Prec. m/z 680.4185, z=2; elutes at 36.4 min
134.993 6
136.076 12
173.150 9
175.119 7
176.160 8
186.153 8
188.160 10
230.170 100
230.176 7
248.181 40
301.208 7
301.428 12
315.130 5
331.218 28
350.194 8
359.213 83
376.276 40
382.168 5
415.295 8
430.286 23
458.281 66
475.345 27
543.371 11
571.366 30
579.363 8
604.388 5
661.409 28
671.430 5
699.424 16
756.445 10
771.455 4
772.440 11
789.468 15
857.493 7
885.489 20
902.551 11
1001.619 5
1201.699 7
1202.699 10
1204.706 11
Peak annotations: 376.28 y1 +K(+229.16), 475.35 y2 +V, 604.39 y3 +E, 661.41 y4 +G, 789.47 y5 +Q, 902.55 y6 +I, 1001.62 y7 +V, 359.21 b1 +(+229.16)-E, 458.28 b2 +V, 571.37 b3 +I, 699.42 b4 +Q, 756.45 b5 +G, 885.49 b6 +E, 771.46 y5-18, 772.44 y5-17, 331.22 a1, 430.29 a2, 543.37 a3, 671.43 a4, 857.49 a6, 315.13 internal-QGE, 230.17 cleaved tag
Plausible peptides:
  (+229.16)-EVIQGEVK(+229.16) [0.99]
Modifications: a TMT 6/10/11-plex tag on the N-terminus and a TMT 6/10/11-plex tag on K8
Calculated mass: 1358.8175 Da
Mass error: +3.6 ppm
Backbone bonds with an ion: 7 of 7
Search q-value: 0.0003
From protein: Centrosome-associated protein CEP250 (Cep250, Q60952)
Residues: 803-810
Species: Mus musculus
Observed mass: 1358.822 Da

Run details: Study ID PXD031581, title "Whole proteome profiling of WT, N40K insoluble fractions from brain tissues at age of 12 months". The sample derives from Mus musculus. Recorded for this sample: run type: fraction series; material: hippocampus; time: 12 months of age; extract: RIPA-insoluble fraction (8 M urea, 2% SDS); tmt mix: wild type and N40K transgenic; fraction: 34. The digestion used trypsin. Instrument and fragmentation method: Q Exactive HF, HCD.